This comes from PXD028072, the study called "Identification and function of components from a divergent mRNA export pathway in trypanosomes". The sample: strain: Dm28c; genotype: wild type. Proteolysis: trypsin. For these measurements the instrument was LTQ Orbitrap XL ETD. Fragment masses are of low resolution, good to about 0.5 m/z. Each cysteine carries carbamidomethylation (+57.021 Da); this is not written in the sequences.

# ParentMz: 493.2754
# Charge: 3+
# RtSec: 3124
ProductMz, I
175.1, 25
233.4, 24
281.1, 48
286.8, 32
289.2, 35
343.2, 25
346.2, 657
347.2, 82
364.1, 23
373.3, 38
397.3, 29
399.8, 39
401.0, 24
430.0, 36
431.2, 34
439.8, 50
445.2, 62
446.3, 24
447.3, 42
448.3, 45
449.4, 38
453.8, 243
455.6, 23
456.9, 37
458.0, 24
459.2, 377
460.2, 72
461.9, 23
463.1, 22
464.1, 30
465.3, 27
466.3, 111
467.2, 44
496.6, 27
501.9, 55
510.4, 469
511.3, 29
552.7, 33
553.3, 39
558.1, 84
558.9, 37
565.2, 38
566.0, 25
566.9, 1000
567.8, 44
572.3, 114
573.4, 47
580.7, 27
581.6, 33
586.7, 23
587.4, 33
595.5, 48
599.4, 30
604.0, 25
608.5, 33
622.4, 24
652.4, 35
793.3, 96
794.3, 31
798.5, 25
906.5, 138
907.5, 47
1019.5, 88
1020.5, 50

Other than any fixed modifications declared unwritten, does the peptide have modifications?
No, none.

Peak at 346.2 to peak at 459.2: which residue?
The gap equals 113.0 and corresponds to leucine or isoleucine (L/I), which has a residue mass of 113.1.

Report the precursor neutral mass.
Computed: 1476.804 Da. Method: (m/z − 1.00728) × 3.

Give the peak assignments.
* 566.9 = b10++
* 346.2 = y3+
* 510.4 = b9++
* 459.2 = y4+
* 453.8 = b8++
* 906.5 = b8+
* 572.3 = y5+
* 466.3 = a4+
* 793.3 = b7+
* 1019.5 = b9+
* 558.1 = b10-H2O++ or b10-NH3++
* 460.2 = y4+ 13C
* 1020.5 = b9+ 13C
* 573.4 = y5+ 13C
* 907.5 = b8+ 13C
* 652.4 = b12++
* 289.2 = y2+
* 794.3 = b7+ 13C
* 343.2 = y6++
* 175.1 = y1+

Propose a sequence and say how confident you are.
IHENLGEILLGNR
Conf.: 99%